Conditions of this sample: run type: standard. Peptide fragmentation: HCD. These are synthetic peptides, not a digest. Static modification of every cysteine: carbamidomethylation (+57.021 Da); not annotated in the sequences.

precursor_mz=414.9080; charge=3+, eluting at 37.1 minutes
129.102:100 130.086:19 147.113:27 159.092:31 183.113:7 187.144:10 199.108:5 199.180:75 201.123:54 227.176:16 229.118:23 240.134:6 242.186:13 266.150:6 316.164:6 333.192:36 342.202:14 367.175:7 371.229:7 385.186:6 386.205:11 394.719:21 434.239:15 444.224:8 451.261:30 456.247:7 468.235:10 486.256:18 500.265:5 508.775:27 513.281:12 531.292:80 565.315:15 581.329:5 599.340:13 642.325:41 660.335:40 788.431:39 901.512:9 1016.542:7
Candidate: LLDLKEPTWK
Assignment confidence: 0.99
Modified residues: none
Formula: C59H95N13O16
Theoretical neutral mass: 1241.7020 Da
Precursor error: +0.2 ppm
Matched intensity: 93%
Bond coverage: 9 of 9
Neutral mass: 1241.702 Da
Fragment matches:
y1: 147.113
y2: 333.192
y3: 434.239
y4: 531.292
y4(2+): 266.150
y5: 660.335
y6: 788.431
y6(2+): 394.719
y7: 901.512
y7(2+): 451.261
y8: 1016.542
y8(2+): 508.775
y9(2+): 565.315
b2: 227.176
b3: 342.202
y1-H2O: 129.102
y1-NH3: 130.086
y2-NH3: 316.164
y4-H2O: 513.281
y5-H2O: 642.325
y6-NH3(2+): 386.205
y8-NH3(2+): 500.265
a2: 199.180
internal-PT: 199.108
internal-LD-CO: 201.123
internal-LD: 229.118
internal-LK: 242.186
internal-PTW-H2O: 367.175
internal-LKE: 371.229
internal-PTW: 385.186
internal-KEPT: 456.247
internal-DLKE: 486.256
immonium W: 159.092